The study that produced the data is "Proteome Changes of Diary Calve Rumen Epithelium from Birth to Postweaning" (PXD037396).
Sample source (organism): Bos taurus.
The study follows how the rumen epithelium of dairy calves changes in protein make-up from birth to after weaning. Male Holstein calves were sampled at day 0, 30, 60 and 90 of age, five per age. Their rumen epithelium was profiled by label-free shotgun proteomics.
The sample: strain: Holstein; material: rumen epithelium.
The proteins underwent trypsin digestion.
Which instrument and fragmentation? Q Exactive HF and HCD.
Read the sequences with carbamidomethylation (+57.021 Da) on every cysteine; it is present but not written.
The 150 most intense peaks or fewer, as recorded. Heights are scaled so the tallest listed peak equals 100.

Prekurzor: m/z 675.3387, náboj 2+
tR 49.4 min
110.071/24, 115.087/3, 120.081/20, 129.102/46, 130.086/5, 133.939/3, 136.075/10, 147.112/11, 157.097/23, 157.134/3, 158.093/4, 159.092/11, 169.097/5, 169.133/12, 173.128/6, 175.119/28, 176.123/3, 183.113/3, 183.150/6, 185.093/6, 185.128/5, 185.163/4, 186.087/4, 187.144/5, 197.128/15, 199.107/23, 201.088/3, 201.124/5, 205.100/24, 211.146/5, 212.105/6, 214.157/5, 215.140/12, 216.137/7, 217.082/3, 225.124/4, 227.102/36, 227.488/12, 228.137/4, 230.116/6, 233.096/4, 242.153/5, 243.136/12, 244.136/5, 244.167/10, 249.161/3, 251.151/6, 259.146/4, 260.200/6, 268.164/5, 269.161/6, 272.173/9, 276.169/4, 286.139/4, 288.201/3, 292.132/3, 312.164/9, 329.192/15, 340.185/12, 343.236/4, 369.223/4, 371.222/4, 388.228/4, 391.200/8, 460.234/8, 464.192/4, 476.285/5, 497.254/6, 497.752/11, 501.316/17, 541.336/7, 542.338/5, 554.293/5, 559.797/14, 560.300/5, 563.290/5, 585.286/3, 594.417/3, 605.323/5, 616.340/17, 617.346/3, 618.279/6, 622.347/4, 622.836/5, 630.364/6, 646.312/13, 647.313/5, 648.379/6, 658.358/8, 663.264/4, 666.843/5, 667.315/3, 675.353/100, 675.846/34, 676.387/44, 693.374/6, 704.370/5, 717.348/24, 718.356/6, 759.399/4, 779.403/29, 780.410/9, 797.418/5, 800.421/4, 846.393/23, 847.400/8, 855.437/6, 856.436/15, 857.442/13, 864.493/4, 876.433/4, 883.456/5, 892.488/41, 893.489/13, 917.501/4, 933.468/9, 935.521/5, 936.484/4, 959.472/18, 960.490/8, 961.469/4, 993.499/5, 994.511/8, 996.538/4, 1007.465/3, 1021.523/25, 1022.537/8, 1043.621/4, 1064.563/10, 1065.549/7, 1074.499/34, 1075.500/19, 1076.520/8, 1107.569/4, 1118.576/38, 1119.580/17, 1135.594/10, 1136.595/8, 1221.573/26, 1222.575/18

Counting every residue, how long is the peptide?
Its length is 11 residues.

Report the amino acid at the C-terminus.
R, arginine.

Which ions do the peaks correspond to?
175.119 y_1 +R, 329.192 y_3 +PG, 460.234 y_4 +M, 646.312 y_5 +W, 717.348 y_6 +A, 846.393 y_7 +E, 959.472 y_8 +I, 1074.499 y_9 +D, 1221.573 y_10 +F, 276.169 b_2 +KF, 391.200 b_3 +D, 704.370 b_6 +IEA, 158.093 y_1-NH3, 312.164 y_3-NH3, 259.146 b_2-NH3, 120.081 imm(F), 159.092 imm(W), 176.123 y_1 iso1, 647.313 y_5 iso1, 718.356 y_6 iso1, 847.400 y_7 iso1, 1075.500 y_9 iso1, 1222.575 y_10 iso1

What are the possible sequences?
  KFDIEAWMPGR (99%)